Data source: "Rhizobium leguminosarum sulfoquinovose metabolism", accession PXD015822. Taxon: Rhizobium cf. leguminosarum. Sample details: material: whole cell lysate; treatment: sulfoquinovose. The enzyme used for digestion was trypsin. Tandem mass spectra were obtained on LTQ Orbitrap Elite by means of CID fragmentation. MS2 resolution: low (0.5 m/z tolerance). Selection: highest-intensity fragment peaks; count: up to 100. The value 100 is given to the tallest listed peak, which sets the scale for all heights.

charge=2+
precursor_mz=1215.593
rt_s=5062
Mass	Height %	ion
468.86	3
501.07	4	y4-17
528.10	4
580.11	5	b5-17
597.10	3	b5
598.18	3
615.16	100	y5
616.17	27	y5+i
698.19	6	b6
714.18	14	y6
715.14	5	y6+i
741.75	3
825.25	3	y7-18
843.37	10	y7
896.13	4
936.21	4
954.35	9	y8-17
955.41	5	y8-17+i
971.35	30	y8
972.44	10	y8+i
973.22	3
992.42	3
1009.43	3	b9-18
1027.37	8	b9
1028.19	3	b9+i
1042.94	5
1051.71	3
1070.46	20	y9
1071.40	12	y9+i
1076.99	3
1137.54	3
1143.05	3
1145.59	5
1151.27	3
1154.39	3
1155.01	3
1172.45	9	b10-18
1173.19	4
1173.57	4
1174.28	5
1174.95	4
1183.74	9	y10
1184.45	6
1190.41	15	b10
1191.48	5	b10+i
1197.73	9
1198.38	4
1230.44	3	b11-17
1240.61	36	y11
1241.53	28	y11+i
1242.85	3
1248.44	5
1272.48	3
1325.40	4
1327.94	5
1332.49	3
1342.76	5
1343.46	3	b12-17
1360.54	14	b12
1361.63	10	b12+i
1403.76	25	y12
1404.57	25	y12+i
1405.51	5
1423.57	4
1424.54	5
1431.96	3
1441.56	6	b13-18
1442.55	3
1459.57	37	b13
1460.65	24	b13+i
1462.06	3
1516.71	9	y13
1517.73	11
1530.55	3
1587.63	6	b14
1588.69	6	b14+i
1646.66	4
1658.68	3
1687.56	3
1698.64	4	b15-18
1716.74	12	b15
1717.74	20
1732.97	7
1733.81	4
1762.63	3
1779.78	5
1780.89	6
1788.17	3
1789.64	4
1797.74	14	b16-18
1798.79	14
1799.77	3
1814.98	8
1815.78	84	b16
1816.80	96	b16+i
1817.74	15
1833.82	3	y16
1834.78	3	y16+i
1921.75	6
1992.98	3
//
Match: FYQASTSELYGLVQEVPQNEK
Posterior probability: 0.99
Runners-up: none
PTMs: none
Explained intensity: 74%
Cleavages seen: 11 of 20
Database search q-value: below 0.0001
Neutral mass: 2429.171 Da
Order taken from the database: F1-S5, S7-E8, P17-K21